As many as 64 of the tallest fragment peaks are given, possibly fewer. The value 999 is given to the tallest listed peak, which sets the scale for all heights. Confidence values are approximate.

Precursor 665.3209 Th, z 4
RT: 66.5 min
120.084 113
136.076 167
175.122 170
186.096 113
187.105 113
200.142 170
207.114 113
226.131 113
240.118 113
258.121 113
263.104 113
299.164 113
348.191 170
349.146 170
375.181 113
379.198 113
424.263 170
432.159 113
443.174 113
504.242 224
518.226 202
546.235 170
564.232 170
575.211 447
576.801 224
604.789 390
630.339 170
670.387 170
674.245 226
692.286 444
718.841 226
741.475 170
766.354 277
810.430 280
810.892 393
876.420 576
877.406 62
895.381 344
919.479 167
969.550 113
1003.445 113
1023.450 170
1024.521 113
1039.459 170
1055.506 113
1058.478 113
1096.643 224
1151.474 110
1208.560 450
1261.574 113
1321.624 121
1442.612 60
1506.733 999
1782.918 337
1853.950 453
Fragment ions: y1 +R 175.122, y4 +EEA 504.242, y7 +EDF 895.381, y10 +GQK 1208.560, y10^2 604.789, y11 +I 1321.624, y13 +AN 1506.733, b6 692.286, b8 +IA 876.420, b9 +Y 1039.459, y18-H2O^2 1024.521, b5-H2O 575.211, internal-IAY 348.191, imm. Y 136.076
Ranked matches:
- EQGYDVIAYLANIGQKEDFEEAR (prob. 0.90)
Molecular formula: C117H176N30O41
Monoisotopic mass: 2657.2609 Da
Precursor error: -2.4 ppm
Bond coverage: 9 of 22
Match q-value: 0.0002

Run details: The proteins had been digested by trypsin.